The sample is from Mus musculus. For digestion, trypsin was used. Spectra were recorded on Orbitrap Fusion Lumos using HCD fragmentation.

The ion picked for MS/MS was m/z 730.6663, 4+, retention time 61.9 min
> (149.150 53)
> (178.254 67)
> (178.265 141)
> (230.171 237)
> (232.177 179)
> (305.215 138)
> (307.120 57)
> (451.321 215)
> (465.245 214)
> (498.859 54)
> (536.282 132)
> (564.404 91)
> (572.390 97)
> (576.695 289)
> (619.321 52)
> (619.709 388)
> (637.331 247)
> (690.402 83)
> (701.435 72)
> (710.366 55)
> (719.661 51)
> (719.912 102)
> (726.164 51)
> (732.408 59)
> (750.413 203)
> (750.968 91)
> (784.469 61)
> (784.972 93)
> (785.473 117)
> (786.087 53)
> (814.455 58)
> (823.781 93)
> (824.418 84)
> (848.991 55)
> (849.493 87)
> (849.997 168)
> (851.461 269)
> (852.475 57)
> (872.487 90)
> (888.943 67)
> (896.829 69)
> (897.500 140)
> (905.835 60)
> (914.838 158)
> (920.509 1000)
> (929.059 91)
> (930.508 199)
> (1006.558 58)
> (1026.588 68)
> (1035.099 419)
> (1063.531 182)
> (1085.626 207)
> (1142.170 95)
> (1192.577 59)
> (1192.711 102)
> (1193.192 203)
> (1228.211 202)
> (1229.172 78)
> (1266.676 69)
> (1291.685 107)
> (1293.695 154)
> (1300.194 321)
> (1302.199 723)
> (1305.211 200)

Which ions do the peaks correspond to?
451.321 y1, 564.404 y2, 498.859 y3(2+), 572.390 y4(2+), 701.435 y6(2+), 750.968 y7(2+), 576.695 y9(3+), 929.059 y10(2+), 619.709 y10(3+), 1035.099 y12(2+), 690.402 y12(3+), 1085.626 y13(2+), 1142.170 y14(2+), 1228.211 y16(2+), 465.245 b1, 536.282 b2, 637.331 b3, 750.413 b4, 851.461 b5, 1192.577 b8, 710.366 b10(2+), 824.418 b12(2+), 888.943 b13(2+), 786.087 b15(3+), 823.781 b16(3+), 1026.588 y12-NH3(2+), 619.321 b3-H2O, 732.408 b4-H2O, 930.508 b6-H2O, 726.164 precursor-H2O(4+), 305.215 cleaved tag

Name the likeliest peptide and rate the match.
(+304.21)-C(+57.02)ATITPDEARVEEFK(+304.21)LK(+304.21)
Confidence: confident
Also possible: nothing close

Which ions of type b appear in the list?
b1, b2, b3, b4, b5, b8, b10, b12, b13, b15 and b16.

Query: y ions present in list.
y1, y2, y3, y4, y6, y7, y9, y10, y12, y13, y14 and y16.

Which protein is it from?
Isocitrate dehydrogenase [NADP], mitochondrial (Idh2, P54071), residues 113 to 129.

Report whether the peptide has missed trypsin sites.
Missed cleavages: 2; C-terminal to R10 and K15.